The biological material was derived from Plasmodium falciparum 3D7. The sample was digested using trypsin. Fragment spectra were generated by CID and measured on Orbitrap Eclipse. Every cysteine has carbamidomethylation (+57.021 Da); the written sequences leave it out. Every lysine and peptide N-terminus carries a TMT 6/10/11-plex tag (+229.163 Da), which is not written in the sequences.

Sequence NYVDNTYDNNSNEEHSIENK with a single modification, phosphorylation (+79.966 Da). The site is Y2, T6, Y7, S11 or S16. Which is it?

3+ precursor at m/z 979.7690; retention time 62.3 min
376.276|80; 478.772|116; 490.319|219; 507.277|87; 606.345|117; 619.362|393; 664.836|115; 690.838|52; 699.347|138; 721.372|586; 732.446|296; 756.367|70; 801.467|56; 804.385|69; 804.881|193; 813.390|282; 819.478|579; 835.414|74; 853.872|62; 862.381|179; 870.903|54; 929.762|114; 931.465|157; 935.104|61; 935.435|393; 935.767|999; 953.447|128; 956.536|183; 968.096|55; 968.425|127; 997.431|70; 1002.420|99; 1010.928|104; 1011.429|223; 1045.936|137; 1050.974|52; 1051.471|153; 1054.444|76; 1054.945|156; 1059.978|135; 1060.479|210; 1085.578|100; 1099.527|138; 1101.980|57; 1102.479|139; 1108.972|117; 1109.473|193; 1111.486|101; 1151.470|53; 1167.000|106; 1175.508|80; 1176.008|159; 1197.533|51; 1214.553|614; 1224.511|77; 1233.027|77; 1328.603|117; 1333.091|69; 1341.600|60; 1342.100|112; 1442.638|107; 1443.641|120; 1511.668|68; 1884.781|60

It is on S11, making the peptide NYVDNTYDNNS(+79.97)NEEHSIENK. Compatible with y12++ at 862.381, b7+ at 1099.527 and b8+ at 1214.553: S11. Not compatible: Y7. Looking at y12++ at 862.381, b7+ at 1099.527 and b8+ at 1214.553, the match is with S11, not with T6. Compatible with y6++ at 478.772, y5+ at 819.478 and y6+ at 956.536: S11. Not compatible: S16.

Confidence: confident
Interpreted peaks: y1+ 376.276 | y6++ 478.772 | y2+ 490.319 | b2+ 507.277 | b3+ 606.345 | y3+ 619.362 | y9++ 664.836 | y10-H3PO4++ 699.347 | b4+ 721.372 | y4+ 732.446 | y11-H3PO4++ 756.367 | y5-H2O+ 801.467 | y12-H3PO4++ 813.390 | y5+ 819.478 | b5+ 835.414 | y12-NH3++ 853.872 | y12++ 862.381 | y13-H3PO4++ 870.903 | y6+ 956.536 | b15-H3PO4++ 1010.928 | b15-H3PO4++ isotope 1011.429 | b16-H3PO4++ 1054.444 | b16-H3PO4++ isotope 1054.945 | y16-H3PO4++ 1059.978 | y16-H3PO4++ isotope 1060.479 | y7+ 1085.578 | b7+ 1099.527 | y16++ 1108.972 | y16++ isotope 1109.473 | b17-NH3++ 1151.470 | b18-H3PO4++ 1175.508 | b18-H3PO4++ isotope 1176.008 | b8-NH3+ 1197.533 | b8+ 1214.553 | b9+ 1328.603 | b10+ 1442.638 | b10+ isotope 1443.641 | b11-H3PO4+ 1511.668